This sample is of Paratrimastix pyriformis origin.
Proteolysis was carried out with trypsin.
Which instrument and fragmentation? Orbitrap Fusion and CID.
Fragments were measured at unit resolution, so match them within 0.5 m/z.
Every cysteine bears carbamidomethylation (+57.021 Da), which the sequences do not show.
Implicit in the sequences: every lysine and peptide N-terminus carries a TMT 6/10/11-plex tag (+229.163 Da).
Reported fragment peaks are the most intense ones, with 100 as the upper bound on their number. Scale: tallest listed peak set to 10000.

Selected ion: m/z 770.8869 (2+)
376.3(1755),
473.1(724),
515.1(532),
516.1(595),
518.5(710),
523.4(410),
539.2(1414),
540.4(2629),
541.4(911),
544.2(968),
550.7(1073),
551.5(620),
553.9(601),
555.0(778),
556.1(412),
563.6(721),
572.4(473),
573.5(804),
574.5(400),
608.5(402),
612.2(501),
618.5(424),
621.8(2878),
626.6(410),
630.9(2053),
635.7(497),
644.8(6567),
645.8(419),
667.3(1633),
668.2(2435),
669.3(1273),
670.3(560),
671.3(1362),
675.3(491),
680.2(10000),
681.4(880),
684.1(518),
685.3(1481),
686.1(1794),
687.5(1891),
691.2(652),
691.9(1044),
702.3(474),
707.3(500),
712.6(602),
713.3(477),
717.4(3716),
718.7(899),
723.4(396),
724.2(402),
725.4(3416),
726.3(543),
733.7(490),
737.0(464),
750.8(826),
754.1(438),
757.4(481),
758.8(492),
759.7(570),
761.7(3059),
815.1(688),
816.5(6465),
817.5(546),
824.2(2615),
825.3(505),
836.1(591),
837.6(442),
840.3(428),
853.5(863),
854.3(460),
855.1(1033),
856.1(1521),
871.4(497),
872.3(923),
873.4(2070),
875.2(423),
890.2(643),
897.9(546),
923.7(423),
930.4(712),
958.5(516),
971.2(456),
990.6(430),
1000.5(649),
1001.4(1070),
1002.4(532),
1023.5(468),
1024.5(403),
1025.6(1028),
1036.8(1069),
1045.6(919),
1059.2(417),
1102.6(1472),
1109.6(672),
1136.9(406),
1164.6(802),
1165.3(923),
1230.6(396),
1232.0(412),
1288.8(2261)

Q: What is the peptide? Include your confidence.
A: TTWVVGGDGWAY (prob. 0.99)

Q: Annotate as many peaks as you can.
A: b3 (618.5); y6 (668.2); y6 iso1 (669.3); y7-H2O (707.3); b4 (717.4); y7 (725.4); y7 iso1 (726.3); precursor-H2O++ (761.7); b5 (816.5); b5 iso1 (817.5); y8 (824.2); y8 iso1 (825.3); b6 (873.4); b7 (930.4); b8 (1045.6); b9 (1102.6); y10 (1109.6); b10 (1288.8)

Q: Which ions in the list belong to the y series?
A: y6, y7, y8 and y10.

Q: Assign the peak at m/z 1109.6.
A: At m/z 1109.6: y10, corresponding to the last 10 residues (WVVGGDGWAY), charge 1+.